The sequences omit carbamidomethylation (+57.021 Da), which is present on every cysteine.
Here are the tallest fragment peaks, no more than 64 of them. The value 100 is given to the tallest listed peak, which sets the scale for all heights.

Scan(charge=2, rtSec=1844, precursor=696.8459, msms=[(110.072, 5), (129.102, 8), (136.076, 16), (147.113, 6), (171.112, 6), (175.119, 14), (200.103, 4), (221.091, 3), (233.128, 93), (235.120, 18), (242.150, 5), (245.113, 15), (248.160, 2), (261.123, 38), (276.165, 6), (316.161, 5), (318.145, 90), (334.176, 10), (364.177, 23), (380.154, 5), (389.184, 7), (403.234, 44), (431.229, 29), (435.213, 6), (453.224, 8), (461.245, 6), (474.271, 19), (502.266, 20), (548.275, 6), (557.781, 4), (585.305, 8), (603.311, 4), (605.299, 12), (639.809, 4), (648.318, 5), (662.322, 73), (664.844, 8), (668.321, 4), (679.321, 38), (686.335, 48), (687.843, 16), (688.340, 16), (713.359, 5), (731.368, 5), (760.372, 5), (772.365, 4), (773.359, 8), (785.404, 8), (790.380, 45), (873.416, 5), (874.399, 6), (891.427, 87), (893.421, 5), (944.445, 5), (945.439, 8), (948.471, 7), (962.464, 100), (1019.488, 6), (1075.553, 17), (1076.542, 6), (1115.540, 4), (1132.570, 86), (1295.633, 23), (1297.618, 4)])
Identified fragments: 136.076 = immonium Y, 171.112 = internal GL, 175.119 = y1, 221.091 = internal YG, 233.128 = a2, 242.150 = internal GLA, 261.123 = b2, 276.165 = y2, 318.145 = b3, 334.176 = internal YGL, 403.234 = a4, 431.229 = b4, 461.245 = y4, 474.271 = a5, 502.266 = b5, 548.275 = y5, 557.781 = y12-H2O++, 585.305 = b6-H2O, 603.311 = b6, 605.299 = y6, 639.809 = y13-NH3++, 648.318 = y13++, 662.322 = y7, 687.843 = precursor-H2O++, 688.340 = precursor-NH3++, 713.359 = b7-H2O, 731.368 = b7, 772.365 = y8-H2O, 773.359 = y8-NH3, 790.380 = y8, 873.416 = y9-H2O, 874.399 = y9-NH3, 891.427 = y9, 944.445 = y10-H2O, 945.439 = y10-NH3, 962.464 = y10, 1075.553 = y11, 1115.540 = y12-NH3, 1132.570 = y12, 1295.633 = y13
Proposed peptide: PYGLATQGGSGQTR, probability 0.99
Modifications: none
Mass error: -1.5 ppm
Share of listed intensity explained: 79%
Cleavages seen: 12 of 13
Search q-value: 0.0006
Order taken from the database: G11-Q12

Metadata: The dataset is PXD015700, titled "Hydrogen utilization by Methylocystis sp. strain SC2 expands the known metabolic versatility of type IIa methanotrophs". Taxon: Methylocystis hydrogenophila. Conditions of this sample: strain: SC2; material: cells. The digesting enzyme was trypsin. MS used: Q Exactive.